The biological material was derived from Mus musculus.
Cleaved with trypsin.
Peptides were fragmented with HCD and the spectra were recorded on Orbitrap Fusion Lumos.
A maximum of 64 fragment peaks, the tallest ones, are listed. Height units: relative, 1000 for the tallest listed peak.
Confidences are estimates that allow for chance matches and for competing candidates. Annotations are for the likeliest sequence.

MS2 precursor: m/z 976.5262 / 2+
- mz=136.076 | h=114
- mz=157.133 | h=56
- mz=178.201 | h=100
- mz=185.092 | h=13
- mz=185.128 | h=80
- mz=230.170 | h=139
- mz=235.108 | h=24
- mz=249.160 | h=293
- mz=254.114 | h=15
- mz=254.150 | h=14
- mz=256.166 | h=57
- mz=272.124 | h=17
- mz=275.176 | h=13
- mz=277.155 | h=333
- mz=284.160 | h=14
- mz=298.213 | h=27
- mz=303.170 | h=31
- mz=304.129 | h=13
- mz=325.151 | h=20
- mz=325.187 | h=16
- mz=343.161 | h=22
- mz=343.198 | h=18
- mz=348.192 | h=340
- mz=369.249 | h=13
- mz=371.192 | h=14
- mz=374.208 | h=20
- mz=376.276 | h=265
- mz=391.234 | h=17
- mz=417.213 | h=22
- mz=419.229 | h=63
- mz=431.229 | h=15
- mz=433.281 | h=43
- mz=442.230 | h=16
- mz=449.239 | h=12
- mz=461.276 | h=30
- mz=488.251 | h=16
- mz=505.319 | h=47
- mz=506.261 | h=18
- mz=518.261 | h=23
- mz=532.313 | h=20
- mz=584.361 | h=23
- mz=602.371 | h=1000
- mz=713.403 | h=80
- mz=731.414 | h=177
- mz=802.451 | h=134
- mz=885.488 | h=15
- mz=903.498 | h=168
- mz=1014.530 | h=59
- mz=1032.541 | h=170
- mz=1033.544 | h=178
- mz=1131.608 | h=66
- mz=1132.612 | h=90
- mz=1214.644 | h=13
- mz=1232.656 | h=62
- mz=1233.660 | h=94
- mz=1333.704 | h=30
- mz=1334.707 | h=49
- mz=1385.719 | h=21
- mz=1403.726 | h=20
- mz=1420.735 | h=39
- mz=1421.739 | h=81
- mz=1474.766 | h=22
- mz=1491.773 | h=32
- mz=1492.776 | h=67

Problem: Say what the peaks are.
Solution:
ion	m/z
y1 +K(+229.16)	376.28
y2 +E	505.32
y3 +P	602.37
y4 +E	731.41
y5 +A	802.45
y6 +T	903.50
y7 +E	1032.54
y8 +V	1131.61
y9 +T	1232.66
y10 +T	1333.70
y11 +S	1420.74
y12 +A	1491.77
b2 +YI	277.16
b3 +A	348.19
b4 +I	461.28
b5 +A	532.31
y3-H2O	584.36
y4-H2O	713.40
y6-H2O	885.49
y7-H2O	1014.53
y9-H2O	1214.64
a2	249.16
a4	433.28
internal IA-CO	157.13
internal IA	185.13
internal AIA	256.17
internal IAI	298.21
internal AIAS	343.20
internal IAIA	369.25
imm. Y	136.08
whole tag	230.17
y7 isotope	1033.54
y8 isotope	1132.61
y9 isotope	1233.66
y10 isotope	1334.71

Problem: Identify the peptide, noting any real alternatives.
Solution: YIAIASTTVETAEPEK(+229.16) (firm, 99%)

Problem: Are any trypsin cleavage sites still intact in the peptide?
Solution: No missed cleavages.

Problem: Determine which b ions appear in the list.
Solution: b2, b3, b4 and b5.